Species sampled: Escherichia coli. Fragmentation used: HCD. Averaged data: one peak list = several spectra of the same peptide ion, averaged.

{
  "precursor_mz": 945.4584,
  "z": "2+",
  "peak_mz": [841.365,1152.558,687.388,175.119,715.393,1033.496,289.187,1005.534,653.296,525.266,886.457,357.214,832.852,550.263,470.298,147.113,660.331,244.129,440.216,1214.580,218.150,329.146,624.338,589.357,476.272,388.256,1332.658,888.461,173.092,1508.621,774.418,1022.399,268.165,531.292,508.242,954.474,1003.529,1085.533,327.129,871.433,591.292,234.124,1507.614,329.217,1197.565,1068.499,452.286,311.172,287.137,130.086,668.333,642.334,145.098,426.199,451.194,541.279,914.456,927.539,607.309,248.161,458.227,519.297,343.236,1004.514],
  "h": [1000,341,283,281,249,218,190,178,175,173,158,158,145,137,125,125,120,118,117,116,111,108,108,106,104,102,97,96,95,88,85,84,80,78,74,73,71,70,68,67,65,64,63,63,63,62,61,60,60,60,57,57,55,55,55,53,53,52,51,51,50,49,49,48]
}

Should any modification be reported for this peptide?
Yes. On the peptide: carbamidomethylation on M9.

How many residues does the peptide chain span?
The peptide has 18 residues.

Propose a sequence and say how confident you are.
{"ATIDGLENM(cam)NSPAMVAAK": "85%", "ATIDGLE(cam)NMNSPAMVAAK": "5%"}
Positional isomers that this scan does not fully resolve.

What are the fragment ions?
130.086 -> y1-NH3+, 145.098 -> a2+, 147.113 -> y1+, 173.092 -> b2+, 218.150 -> y2+, 268.165 -> b3-H2O+, 289.187 -> y3+, 388.256 -> y4+, 440.216 -> b5-H2O+, 458.227 -> b5+, 519.297 -> y5+, 541.279 -> int(PAMVAA), 687.388 -> y7+, 774.418 -> y8+, 871.433 -> y9-NH3+, 888.461 -> y9+